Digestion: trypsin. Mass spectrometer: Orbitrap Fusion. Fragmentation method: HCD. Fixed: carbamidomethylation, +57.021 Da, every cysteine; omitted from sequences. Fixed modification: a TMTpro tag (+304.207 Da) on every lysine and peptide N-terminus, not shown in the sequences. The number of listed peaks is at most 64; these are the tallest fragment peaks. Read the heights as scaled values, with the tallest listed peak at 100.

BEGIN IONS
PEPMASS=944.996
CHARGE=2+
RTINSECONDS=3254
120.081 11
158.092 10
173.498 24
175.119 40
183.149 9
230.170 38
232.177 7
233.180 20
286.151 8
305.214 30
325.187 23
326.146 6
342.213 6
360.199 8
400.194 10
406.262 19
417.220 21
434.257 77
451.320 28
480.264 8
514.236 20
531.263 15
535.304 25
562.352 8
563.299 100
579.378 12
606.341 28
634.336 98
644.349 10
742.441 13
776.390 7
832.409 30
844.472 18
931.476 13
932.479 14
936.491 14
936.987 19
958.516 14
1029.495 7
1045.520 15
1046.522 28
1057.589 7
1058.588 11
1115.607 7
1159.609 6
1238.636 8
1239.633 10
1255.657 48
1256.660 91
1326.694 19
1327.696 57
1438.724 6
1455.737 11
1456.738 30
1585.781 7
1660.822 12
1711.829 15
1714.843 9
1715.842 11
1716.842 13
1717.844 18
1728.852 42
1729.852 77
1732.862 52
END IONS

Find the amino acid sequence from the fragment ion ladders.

Neutral mass 1887.977 Da (precursor m/z 944.996, 2+).

Reading from the C-terminal end, the y series starts at water plus a proton (19.018):
y1 175.119: +156.101 = R
y3 360.199: +185.080 = maybe A + N, or G + Q; order not shown
y4 417.220: +57.021 = G
y5 531.263: +114.043 = N
y6 644.349: +113.086 = L/I
y8 832.409: +188.060 = maybe G + M, or S + T; order not shown
y9 931.476: +99.067 = V
y10 1045.520: +114.044 = N
y12 1255.657: +210.137 = maybe L/I + P; order not shown
y13 1326.694: +71.037 = A
y14 1455.737: +129.043 = E
Last y ion to whole peptide (MH+): 433.25 = E with the terminal +304.21

Start at 1.007 (a proton) and follow the b series from the N-terminus:
b1 434.257: +433.250 = E with the terminal +304.21
b2 563.299: +129.042 = E
b3 634.336: +71.037 = A
b5 844.472: +210.136 = maybe L/I + P; order not shown
b6 958.516: +114.044 = N
b7 1057.589: +99.073 = V

Partial sequence: EEA(210.136 Da)NV(188.060 Da)LNG(185.080 Da)R. Leu and Ile weigh the same, so both are written L.

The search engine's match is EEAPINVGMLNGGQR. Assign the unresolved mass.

- PI: calculated 210.137, observed 210.136
- GM: calculated 188.062, observed 188.060
- GQ: calculated 185.080, observed 185.080
Total: 1887.980 Da calculated, 1887.977 Da from the precursor.

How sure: secure, 99%
Peaks accounted for:
- 175.119: y1
- 360.199: y3
- 417.220: y4
- 531.263: y5
- 644.349: y6
- 832.409: y8
- 931.476: y9
- 1045.520: y10
- 1255.657: y12
- 1326.694: y13
- 1455.737: y14
- 434.257: b1
- 563.299: b2
- 634.336: b3
- 844.472: b5
- 958.516: b6
- 1057.589: b7
- 158.092: y1-NH3
- 286.151: y2-NH3
- 400.194: y4-NH3
- 514.236: y5-NH3
- 1238.636: y12-NH3
- 406.262: a1
- 535.304: a2
- 606.341: a3
- 936.491: parent-NH3^2+
- 325.187: PIN internal
- 305.214: intact tag
- 932.479: y9 13C
- 936.987: parent-NH3^2+ 13C
- 1239.633: y12-NH3 13C